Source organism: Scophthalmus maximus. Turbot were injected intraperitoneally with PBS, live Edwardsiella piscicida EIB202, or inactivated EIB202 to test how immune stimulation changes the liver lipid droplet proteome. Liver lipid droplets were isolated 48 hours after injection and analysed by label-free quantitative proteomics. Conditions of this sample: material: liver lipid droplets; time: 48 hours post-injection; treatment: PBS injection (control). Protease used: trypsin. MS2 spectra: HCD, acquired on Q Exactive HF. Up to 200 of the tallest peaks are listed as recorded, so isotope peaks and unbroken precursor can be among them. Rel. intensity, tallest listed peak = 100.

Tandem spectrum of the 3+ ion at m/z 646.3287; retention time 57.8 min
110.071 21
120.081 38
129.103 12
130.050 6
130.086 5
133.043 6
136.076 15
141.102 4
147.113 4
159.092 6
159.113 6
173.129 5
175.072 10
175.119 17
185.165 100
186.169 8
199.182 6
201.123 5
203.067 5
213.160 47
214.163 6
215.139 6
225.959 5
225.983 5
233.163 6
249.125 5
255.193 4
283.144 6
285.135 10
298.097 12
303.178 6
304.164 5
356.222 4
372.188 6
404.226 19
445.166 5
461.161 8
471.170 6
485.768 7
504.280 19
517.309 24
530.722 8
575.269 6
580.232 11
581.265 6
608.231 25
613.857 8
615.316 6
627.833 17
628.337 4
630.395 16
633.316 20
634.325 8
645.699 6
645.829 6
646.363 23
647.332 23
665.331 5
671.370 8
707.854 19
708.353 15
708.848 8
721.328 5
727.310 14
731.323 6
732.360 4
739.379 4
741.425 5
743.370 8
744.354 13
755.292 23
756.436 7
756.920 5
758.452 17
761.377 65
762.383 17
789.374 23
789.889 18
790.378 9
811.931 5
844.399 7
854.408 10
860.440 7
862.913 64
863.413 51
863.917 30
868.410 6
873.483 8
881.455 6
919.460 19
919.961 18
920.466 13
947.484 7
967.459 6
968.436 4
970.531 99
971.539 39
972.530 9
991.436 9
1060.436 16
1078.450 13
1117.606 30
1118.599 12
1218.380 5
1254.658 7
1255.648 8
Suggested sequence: VLFYC(cam)HFPDQLLTQR, very strong, 99%
Molecular formula: C90H133N23O23S
Calculated monoisotopic mass: 1935.9665 Da
Mass error: -1.2 ppm
Measured neutral mass: 1935.964 Da
Residues the ladder does not order: none
Ion assignments: immonium H = 110.07; immonium F = 120.08; immonium C(cam) = 133.04; immonium Y = 136.08; y1 = 175.12; a2 = 185.17; a2 iso1 = 186.17; b2 = 213.16; b2 iso1 = 214.16; internal LT = 215.14; internal HF = 285.14; internal C(cam)H = 298.10; y2 = 303.18; y3 = 404.23; internal C(cam)HF = 445.17; internal YC(cam)H = 461.16; internal FYC(cam) = 471.17; y8(2+) = 485.77; y4 = 517.31; b9-H2O(2+) = 581.27; internal FYC(cam)H = 608.23; y10(2+) = 627.83; y10(2+) iso1 = 628.34; y5 = 630.40; y11(2+) = 707.85; y11(2+) iso1 = 708.35; y11(2+) iso2 = 708.85; y6-NH3 = 741.43; y6 = 758.45; y12(2+) = 789.37; y13-NH3(2+) = 854.41; y13(2+) = 862.91; y13(2+) iso1 = 863.41; y13(2+) iso2 = 863.92; y7 = 873.48; y14(2+) = 919.46; y14(2+) iso1 = 919.96; y14(2+) iso2 = 920.47; b7 = 967.46; y8 = 970.53; y8 iso1 = 971.54; y9 = 1117.61; y10 = 1254.66